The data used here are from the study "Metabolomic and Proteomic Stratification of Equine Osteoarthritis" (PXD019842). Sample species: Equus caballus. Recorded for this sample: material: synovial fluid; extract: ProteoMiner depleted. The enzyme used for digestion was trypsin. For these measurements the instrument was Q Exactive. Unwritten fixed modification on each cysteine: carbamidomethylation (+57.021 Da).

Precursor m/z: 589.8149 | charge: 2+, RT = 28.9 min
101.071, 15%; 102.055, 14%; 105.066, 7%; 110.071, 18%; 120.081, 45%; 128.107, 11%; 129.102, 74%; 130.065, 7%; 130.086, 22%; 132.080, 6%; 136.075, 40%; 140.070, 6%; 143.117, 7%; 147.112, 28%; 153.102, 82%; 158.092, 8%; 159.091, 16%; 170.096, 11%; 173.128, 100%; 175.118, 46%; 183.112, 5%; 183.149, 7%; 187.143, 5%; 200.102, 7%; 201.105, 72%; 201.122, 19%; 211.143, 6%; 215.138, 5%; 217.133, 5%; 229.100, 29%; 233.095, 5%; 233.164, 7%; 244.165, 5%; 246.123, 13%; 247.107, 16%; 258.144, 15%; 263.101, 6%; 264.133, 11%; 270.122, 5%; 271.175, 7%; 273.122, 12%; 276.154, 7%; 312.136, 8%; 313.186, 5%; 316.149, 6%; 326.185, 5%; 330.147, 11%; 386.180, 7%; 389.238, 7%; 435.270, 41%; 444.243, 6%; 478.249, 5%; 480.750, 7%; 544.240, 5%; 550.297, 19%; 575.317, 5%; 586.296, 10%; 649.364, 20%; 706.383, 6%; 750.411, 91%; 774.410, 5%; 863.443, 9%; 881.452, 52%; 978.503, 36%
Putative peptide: SIPMTVDFIR
Est. probability: 99%
Modified residues: none
Precursor error: -1.1 ppm
Explained intensity: 55%
Backbone bonds with an ion: 7 of 9
Observed mass: 1177.615 Da
Order not fixed by the main ion series: S1-I2, F8-I9
Matched peaks: 175.118 is y1, 435.270 is y3, 550.297 is y4, 649.364 is y5, 750.411 is y6, 881.452 is y7, 978.503 is y8, 201.122 is b2, 158.092 is y1-NH3, 271.175 is y2-NH3, 863.443 is y7-H2O, 480.750 is y8-H2O 2+, 183.112 is b2-H2O, 173.128 is a2, 183.149 is IP-CO internal, 201.105 is PM-CO internal, 211.143 is IP internal, 229.100 is PM internal, 233.095 is MT internal, 263.101 is DF internal, 312.136 is PMT-H2O internal, 316.149 is TVD internal, 330.147 is PMT internal, 544.240 is PMTVD internal, 120.081 is F immonium